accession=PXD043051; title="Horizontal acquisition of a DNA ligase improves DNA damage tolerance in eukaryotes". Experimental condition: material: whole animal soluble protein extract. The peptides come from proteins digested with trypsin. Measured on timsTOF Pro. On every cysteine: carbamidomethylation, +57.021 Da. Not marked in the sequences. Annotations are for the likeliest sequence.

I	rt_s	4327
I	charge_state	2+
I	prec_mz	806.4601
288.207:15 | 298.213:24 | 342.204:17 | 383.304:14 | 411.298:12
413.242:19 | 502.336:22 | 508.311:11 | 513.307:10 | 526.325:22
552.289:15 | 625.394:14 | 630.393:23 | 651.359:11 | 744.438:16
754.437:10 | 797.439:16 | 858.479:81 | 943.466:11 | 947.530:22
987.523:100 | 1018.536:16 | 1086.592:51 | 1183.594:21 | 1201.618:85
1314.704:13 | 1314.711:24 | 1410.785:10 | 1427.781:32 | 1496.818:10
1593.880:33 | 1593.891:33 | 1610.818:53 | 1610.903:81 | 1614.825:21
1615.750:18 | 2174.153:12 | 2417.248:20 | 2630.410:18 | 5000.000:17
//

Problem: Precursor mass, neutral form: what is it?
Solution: Evaluating 2 × (m/z − 1.00728) gives 1610.906 Da.

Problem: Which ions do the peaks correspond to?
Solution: 288.21 -> y2 | 298.21 -> b3 | 342.20 -> int(LLD) | 383.30 -> a4 | 411.30 -> b4 | 413.24 -> int(ALLD) | 502.34 -> y4 | 508.31 -> b5-H2O | 526.33 -> b5 | 625.39 -> b6 | 630.39 -> y5 | 744.44 -> y6 | 754.44 -> b7 | 858.48 -> y7 | 987.52 -> y8 | 1086.59 -> y9 | 1201.62 -> y10 | 1314.70 -> y11 | 1427.78 -> y12

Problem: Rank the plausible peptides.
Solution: LALLDVENNQTLIR (confidence 99%)

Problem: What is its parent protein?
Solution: Protein VAC14 homolog (EDS130_LOCUS10711, A0A814B0B9, Adineta ricciae), residues 1345 to 1358; it is shared, with other genes numbering 11.

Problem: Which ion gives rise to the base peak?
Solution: The signal at m/z 987.523 is annotated y8: the last 8 residues (ENNQTLIR), charge 1+.

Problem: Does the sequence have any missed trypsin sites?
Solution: Zero.